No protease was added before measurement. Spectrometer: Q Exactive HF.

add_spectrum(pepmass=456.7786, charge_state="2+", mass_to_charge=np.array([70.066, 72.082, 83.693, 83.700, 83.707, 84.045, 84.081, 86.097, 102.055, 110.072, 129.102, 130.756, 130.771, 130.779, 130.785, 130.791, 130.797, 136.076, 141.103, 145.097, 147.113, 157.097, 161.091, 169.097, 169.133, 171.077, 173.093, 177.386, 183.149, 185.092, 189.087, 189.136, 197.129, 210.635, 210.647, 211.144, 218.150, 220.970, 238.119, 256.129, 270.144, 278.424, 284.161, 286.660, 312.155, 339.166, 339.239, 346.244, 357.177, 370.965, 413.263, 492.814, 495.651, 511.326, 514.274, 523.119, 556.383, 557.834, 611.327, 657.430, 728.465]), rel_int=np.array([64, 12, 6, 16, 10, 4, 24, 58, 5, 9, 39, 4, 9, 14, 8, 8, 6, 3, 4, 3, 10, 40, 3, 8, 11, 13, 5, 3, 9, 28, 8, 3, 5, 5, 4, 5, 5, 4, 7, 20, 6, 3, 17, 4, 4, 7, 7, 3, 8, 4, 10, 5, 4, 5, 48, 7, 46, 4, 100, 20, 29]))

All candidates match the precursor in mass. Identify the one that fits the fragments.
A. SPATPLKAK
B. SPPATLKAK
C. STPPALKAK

A. How many b and y ions match? 10 for A, 6 for B and 5 for C.

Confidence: secure, 99%
Fragment annotation:
  70.066 imm(P)
  86.097 imm(L/I)
  556.383 y5
  157.097 a2
  129.102 y1-H2O
  728.465 y7
  185.092 b2
  84.081 imm(K-NH3)
  657.430 y6
  256.129 b3
  413.263 y8²⁺
  147.113 y1
  183.149 PL-CO internal
  357.177 b4
  169.097 PA internal
  339.239 PLK internal
  238.119 b3-H2O
  339.166 b4-H2O
  270.144 PAT internal
  173.093 AT internal
  211.144 PL internal
  218.150 y2
  141.103 PA-CO internal
  346.244 y3
  145.097 AT-CO internal